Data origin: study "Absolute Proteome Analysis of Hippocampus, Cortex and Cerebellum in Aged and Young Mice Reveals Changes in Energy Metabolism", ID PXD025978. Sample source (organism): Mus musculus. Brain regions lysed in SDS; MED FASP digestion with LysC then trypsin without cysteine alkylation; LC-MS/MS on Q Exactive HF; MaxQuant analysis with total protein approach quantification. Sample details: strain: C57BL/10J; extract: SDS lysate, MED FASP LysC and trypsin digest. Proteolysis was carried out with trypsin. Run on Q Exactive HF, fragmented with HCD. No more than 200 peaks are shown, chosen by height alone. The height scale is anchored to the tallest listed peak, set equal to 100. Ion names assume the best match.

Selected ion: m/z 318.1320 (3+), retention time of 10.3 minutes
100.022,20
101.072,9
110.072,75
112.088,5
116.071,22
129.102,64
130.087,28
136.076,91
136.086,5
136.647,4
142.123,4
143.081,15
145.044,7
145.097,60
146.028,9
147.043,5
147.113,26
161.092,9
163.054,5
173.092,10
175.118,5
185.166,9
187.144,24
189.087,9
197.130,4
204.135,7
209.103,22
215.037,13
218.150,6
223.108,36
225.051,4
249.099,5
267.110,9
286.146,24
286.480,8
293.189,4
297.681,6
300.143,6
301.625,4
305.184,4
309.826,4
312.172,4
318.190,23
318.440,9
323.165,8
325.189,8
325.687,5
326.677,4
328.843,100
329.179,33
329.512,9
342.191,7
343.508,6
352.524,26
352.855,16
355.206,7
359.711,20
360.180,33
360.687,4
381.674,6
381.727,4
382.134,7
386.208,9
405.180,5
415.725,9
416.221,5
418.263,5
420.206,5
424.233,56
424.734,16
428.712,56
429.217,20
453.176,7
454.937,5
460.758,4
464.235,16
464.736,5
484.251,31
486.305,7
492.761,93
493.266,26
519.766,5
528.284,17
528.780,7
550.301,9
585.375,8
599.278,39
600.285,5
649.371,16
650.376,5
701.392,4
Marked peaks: 147.113 y1 +K, 218.150 y2 +A, 355.206 y3 +H, 484.251 y4 +E, 599.278 y5 +D, 300.143 y5²⁺, 381.674 y6²⁺ +Y, 129.102 y1-H2O, 130.087 y1-NH3, 163.054 a2, 382.134 internal-DEH, 453.176 internal-DEHA, 110.072 immonium H, 136.076 immonium Y, 600.285 y5 isotope
Peptide matches:
* CSYDEHAK (prob. 0.99)
Modifications: none | Precursor error: -1.5 ppm | Intensity explained: 27% | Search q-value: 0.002 | Protein: Albumin (Alb, P07724) | Position in protein: 58-65 | Species: Mus musculus | Order taken from the database: C1-S2